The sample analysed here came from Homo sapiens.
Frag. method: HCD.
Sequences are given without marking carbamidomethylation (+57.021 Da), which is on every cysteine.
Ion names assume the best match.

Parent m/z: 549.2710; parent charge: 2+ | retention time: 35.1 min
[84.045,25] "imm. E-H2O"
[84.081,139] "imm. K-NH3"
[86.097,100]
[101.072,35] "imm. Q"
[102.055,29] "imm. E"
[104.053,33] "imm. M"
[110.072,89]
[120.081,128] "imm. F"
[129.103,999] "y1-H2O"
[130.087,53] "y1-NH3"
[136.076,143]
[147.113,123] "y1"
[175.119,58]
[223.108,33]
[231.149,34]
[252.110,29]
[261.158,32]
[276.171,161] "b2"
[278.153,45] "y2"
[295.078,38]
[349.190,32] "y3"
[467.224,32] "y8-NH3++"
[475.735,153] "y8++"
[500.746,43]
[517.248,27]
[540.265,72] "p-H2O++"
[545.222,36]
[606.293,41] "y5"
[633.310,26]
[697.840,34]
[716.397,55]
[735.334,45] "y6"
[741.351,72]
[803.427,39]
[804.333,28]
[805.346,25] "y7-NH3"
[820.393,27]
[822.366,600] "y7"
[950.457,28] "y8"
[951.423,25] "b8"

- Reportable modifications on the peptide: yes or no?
  No, nothing to report.

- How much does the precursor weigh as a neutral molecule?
  Result 1096.527 Da; calc: (m/z − 1.00728) × 2.

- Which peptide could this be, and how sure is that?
  FKSEEQAMK
Chance of being right: 99%
Next best: none found